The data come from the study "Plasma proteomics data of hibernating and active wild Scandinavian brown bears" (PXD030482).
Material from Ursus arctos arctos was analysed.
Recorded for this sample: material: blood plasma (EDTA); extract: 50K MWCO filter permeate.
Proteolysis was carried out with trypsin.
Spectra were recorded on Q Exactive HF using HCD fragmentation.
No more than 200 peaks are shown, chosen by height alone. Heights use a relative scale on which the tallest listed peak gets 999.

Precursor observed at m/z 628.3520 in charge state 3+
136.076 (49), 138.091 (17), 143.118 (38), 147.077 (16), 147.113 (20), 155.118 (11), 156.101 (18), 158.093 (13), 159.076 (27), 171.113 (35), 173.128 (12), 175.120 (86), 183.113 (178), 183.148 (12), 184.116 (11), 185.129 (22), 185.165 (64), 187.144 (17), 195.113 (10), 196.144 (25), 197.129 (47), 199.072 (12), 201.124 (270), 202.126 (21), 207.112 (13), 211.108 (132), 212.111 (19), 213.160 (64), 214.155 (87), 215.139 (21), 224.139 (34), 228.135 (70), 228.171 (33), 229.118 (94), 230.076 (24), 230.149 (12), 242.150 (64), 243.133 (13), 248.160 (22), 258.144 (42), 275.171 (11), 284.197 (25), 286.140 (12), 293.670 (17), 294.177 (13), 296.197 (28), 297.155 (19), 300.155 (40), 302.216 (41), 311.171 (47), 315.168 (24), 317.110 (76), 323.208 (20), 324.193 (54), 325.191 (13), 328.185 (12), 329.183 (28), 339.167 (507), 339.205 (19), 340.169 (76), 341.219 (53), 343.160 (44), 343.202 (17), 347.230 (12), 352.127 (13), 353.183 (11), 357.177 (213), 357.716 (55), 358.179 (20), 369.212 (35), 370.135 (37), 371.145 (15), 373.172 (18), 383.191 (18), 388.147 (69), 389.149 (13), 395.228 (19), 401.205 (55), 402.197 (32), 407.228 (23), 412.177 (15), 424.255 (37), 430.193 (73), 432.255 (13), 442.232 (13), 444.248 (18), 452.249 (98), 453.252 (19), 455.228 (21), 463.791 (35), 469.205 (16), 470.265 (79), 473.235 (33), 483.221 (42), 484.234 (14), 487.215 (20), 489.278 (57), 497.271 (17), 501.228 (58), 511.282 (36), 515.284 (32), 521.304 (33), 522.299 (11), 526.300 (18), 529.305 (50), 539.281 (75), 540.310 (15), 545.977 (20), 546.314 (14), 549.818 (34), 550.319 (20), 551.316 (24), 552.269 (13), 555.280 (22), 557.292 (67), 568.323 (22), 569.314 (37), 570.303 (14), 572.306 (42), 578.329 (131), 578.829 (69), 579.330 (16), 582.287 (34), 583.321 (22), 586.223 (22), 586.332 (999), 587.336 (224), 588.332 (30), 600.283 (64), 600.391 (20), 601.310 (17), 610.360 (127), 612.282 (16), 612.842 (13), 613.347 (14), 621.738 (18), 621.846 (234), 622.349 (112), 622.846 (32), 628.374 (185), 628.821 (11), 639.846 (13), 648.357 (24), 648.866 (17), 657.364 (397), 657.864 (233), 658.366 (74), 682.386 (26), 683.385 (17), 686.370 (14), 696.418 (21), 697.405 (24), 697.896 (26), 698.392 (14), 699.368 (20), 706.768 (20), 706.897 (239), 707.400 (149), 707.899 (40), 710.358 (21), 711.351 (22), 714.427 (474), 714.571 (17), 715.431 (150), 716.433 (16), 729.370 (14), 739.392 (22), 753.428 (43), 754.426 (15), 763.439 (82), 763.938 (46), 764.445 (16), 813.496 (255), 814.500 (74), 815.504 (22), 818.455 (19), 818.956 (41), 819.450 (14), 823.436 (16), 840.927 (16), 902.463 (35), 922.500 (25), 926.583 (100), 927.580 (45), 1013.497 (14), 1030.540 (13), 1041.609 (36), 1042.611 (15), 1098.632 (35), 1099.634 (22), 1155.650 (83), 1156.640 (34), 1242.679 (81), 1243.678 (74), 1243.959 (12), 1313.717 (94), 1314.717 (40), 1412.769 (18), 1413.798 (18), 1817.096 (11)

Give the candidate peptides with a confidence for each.
VQLVESEGDLVKPGGSLR (0.90)

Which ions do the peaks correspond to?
{"586.332": "y6", "714.427": "y7", "813.496": "y8", "587.336": "y6 13C", "715.431": "y7 13C", "211.108": "b2-NH3", "926.583": "y9", "175.120": "y1", "470.265": "internal QLVE", "814.500": "y8 13C", "228.135": "b2", "489.278": "y5", "357.716": "y7²⁺", "324.193": "b3-NH3", "341.219": "b3", "927.580": "y9 13C", "258.144": "internal GSL", "1041.609": "y10", "1098.632": "y11", "463.791": "y9²⁺", "549.818": "y11²⁺", "521.304": "y10²⁺", "697.405": "y7-NH3", "551.316": "b5-H2O", "315.168": "internal GGSL", "568.323": "y6-H2O", "1099.634": "y11 13C", "815.504": "y8 13C2", "696.418": "y7-H2O", "323.208": "b3-H2O", "550.319": "y11²⁺ 13C", "212.111": "b2-NH3 13C", "293.670": "y6²⁺", "716.433": "y7 13C2", "1042.611": "y10 13C", "158.093": "y1-NH3", "432.255": "y4", "286.140": "internal GDL", "328.185": "internal DLV"}

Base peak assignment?
Ion: y6. m/z: 586.332. Corresponds to the last 6 residues (PGGSLR), charge 1+.

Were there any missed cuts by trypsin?
No missed sites.

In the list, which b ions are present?
b2 and b3.

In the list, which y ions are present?
y1, y4, y5, y6, y7, y8, y9, y10 and y11.